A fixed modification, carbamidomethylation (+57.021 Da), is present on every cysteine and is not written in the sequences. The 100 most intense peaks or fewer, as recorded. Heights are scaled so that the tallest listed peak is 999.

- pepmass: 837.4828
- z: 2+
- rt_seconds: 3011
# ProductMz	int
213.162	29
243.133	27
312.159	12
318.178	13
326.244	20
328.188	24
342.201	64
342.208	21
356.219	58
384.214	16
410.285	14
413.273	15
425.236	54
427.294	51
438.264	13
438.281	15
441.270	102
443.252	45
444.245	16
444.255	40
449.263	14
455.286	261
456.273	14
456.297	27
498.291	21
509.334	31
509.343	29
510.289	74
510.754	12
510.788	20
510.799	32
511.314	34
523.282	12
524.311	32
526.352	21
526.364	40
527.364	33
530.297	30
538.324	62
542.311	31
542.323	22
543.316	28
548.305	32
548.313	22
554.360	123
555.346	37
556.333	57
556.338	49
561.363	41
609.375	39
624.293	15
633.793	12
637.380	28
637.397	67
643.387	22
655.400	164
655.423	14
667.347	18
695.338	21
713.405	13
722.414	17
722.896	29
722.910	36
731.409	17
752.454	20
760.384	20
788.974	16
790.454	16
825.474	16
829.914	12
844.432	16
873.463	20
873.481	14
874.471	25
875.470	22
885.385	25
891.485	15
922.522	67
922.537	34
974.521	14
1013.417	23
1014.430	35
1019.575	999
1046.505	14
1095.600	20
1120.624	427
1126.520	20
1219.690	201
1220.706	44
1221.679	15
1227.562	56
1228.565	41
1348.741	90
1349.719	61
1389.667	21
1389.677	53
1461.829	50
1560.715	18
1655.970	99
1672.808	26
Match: VILEVTPPTYSTLLK
Estimated confidence: 90%
PTMs: none
Calculated monoisotopic mass: 1672.9651 Da
Explained intensity: 59%
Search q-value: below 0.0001
Observed mass: 1672.951 Da
Order not fixed by the main ion series: V1-I2, T9-Y10, S11-K15
Assigned peaks: 213.16 (b2); 243.13 (internal LE); 326.24 (b3); 342.20 (internal LEV); 356.22 (internal ILE); 427.29 (a4); 443.25 (internal LEVT); 455.29 (b4); 510.29 (y9^2+); 510.79 (y9^2+ isotope); 554.36 (b5); 561.36 (y5); 637.40 (b6-18); 655.40 (b6); 722.41 (y13-18^2+); 722.90 (y13-17^2+); 731.41 (y13^2+); 752.45 (b7); 825.47 (y7); 922.52 (y8); 1019.58 (y9); 1095.60 (b10-18); 1120.62 (y10); 1219.69 (y11); 1348.74 (y12); 1461.83 (y13)
Another precursor seems to contribute: IGYLTLEEMDGTFGK (2+, m/z 837.41): 548.31 (b5); 1013.42 (y9); 1227.56 (y11); 1560.72 (y14)

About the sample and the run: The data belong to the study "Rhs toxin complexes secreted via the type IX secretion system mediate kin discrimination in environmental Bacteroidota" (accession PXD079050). The sample is from Chryseobacterium nematophagum. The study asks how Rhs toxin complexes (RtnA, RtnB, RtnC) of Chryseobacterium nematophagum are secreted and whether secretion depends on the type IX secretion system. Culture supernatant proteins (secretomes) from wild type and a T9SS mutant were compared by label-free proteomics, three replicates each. The sample: material: culture supernatant (secreted proteins); genotype: wild type; time: overnight culture; extract: TCA precipitation. For digestion, trypsin was used. For these measurements the instrument was timsTOF HT.